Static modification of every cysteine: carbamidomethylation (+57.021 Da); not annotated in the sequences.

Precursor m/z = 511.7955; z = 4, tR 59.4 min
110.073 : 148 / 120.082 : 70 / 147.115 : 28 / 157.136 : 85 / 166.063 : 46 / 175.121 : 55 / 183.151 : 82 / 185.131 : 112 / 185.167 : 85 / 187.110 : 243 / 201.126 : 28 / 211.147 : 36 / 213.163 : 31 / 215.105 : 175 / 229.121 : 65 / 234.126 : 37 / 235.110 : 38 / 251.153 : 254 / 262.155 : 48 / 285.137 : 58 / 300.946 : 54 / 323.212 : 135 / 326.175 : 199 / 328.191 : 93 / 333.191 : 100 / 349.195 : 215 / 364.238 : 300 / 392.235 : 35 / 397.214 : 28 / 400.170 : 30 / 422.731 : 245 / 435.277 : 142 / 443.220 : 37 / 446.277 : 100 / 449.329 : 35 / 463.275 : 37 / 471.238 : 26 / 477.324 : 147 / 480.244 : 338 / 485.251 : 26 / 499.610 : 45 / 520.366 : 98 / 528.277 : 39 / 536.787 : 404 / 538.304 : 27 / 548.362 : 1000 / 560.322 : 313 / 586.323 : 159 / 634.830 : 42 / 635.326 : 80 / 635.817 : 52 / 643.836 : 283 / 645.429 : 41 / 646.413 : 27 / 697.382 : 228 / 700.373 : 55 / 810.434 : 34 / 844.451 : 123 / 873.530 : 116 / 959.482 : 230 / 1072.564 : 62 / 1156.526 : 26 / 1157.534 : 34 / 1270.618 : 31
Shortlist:
  IHLIAPLDVIDFHNLASR | 0.99
Modified residues: none
Theoretical neutral mass: 2043.1265 Da
Precursor error: +12.9 ppm
Matched intensity: 92%
Backbone bonds with an ion: 16 of 17
Fragment assignments: 110.073 = imm. H, 120.082 = imm. F, 157.136 = int. IA-CO, 175.121 = y1+, 183.151 = int. PL-CO, 185.131 = int. IA, 185.167 = int. VI-CO, 187.110 = int. DV-CO, 201.126 = int. LD-CO, 211.147 = int. PL, 213.163 = int. VI, 215.105 = int. DV, 229.121 = int. LD, 251.153 = b2+, 262.155 = y2+, 285.137 = int. FH, 323.212 = b6++, 326.175 = int. PLD, 328.191 = int. LDV, 333.191 = y3+, 349.195 = y6++, 364.238 = b3+, 397.214 = int. APLD, 422.731 = y7++, 435.277 = int. HLIA, 443.220 = int. DVID, 446.277 = y4+, 449.329 = a4+, 471.238 = y8-H2O++, 477.324 = b4+, 480.244 = y8++, 499.610 = y13+++, 520.366 = a5+, 528.277 = y9-NH3++, 536.787 = y9++, 548.362 = b5+, 560.322 = y5+, 586.323 = y10++, 634.830 = y11-H2O++, 635.326 = y11-NH3++, 643.836 = y11++, 697.382 = y6+, 700.373 = y12++, 844.451 = y7+, 873.530 = b8+, 959.482 = y8+, 1072.564 = y9+

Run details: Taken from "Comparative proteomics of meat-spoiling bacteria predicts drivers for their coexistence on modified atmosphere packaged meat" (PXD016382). Recorded for this sample: material: bacterial cells; medium: meat simulation medium; time: exponential growth phase. Proteolytic enzyme: trypsin. Spectra from Q Exactive HF-X, fragmentation method HCD.